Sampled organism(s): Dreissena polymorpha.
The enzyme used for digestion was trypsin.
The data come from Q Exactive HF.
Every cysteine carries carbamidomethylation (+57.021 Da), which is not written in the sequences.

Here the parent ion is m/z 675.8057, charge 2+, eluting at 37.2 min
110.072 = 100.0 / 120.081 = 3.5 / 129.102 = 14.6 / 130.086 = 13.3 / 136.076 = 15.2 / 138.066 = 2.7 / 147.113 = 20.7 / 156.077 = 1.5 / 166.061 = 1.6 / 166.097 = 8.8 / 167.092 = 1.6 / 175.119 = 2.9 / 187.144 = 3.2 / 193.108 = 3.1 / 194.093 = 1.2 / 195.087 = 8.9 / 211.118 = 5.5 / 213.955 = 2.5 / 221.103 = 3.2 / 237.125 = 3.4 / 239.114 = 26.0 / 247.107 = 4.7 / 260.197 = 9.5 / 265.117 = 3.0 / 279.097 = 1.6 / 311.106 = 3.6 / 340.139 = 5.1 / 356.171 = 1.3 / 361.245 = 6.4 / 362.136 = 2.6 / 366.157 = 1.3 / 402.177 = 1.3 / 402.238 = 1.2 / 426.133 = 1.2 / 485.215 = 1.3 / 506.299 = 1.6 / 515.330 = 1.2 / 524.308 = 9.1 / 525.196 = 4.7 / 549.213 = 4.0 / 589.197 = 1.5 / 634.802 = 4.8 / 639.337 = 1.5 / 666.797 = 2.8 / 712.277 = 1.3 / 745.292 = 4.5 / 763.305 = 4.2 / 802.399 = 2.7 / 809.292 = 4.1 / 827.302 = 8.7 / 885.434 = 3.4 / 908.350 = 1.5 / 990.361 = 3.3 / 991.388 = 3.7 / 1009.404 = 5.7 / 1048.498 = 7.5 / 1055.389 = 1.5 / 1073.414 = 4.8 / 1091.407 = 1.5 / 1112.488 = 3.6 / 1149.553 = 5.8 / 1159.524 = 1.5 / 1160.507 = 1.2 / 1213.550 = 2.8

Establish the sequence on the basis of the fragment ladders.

The precursor ion (m/z 675.8057, charge 2+) has a neutral mass of 1349.597 Da.

y ladder (C-terminus first), start = water + proton (19.018):
y1 147.113: +128.095 = K
y2 260.197: +113.084 = L/I
y3 361.245: +101.048 = T
y4 524.308: +163.063 = Y
y5 639.337: +115.029 = D
y6 802.399: +163.062 = Y
y8 1112.488: +310.089 = a gap that may be M(+15.99) + Y (this step gives no order)
y9 1213.550: +101.062 = T
Between the last y ion and the whole peptide (MH+): 137.05 = H

b ions: N-terminus first, starting mass one proton (1.007):
b2 239.114: +238.107 = a gap that may be H + T (this step gives no order)
b3 402.177: +163.063 = Y
b4 549.213: +147.036 = M(+15.99)
b5 712.277: +163.064 = Y
b6 827.302: +115.025 = D
b7 990.361: +163.059 = Y
b8 1091.407: +101.046 = T
Last b ion to whole peptide (MH+, less water): 241.19 = a gap that may be K + L/I (this step gives no order)

The matched peptide is HTYM(ox)YDYTIK, calculated mass 1349.596 Da. The ladders do not distinguish L from I.

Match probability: 99%
Assigned peaks:
imm H: 110.07
y_1-H2O: 129.10
y_1-NH3: 130.09
imm Y: 136.08
y_1: 147.11
a_2: 211.12
b_2-H2O: 221.10
internal TY-CO: 237.13
b_2: 239.11
internal TY-H2O: 247.11
y_2: 260.20
internal TY: 265.12
internal YD: 279.10
internal YM(ox): 311.11
y_3: 361.25
b_3: 402.18
internal M(ox)YD: 426.13
b_4-CH4SO: 485.22
y_4-H2O: 506.30
y_4: 524.31
b_4: 549.21
internal YM(ox)YD: 589.20
y_5: 639.34
precursor-H2O²⁺: 666.80
b_5: 712.28
b_6-CH4SO: 763.31
y_6: 802.40
b_6-H2O: 809.29
b_6: 827.30
y_7-CH4SO: 885.43
b_7: 990.36
y_8-CH4SO: 1048.50
b_8-H2O: 1073.41
b_8: 1091.41
y_8: 1112.49
y_9-CH4SO: 1149.55
y_9: 1213.55